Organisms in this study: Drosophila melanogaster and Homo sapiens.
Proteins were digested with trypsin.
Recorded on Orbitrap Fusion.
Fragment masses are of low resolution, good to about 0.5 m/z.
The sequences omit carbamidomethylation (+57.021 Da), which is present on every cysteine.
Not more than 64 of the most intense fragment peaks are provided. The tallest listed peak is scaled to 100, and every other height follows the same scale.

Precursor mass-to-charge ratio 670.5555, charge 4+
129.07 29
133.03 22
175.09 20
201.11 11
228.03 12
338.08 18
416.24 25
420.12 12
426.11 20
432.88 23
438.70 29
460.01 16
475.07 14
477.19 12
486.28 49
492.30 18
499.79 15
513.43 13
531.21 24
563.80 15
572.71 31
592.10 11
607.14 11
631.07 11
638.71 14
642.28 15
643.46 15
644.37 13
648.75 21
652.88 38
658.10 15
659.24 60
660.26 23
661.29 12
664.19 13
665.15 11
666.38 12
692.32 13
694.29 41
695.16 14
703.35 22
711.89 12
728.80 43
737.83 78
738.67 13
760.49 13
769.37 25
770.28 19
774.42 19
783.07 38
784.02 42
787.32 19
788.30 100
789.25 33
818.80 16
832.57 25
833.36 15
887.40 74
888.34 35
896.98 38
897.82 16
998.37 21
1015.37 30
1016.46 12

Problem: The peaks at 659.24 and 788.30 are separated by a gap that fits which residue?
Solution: The gap amounts to 129.06; the matching residue is glutamate (E) at residue mass 129.04.

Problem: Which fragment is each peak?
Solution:
- y6, 788.30
- y7, 887.40
- y5, 659.24
- b12-H2O++, 694.29
- b11++, 652.88
- b13++, 783.07
- b15++, 896.98
- y7 M+1, 888.34
- y6 M+1, 789.25
- b10++, 572.71
- y8 or a9, 1015.37
- y3, 416.24
- y4, 531.21
- y5 M+1, 660.26
- b12++, 703.35
- y8-NH3, 998.37
- y1, 175.09
- b13-H2O++, 774.42
- b3, 338.08
- y13++, 818.80
- y5-NH3, 642.28
- b2, 201.11

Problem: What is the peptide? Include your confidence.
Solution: TVHHDTHQSTCTCVQVEQDQLR
Reliability: confident, 99%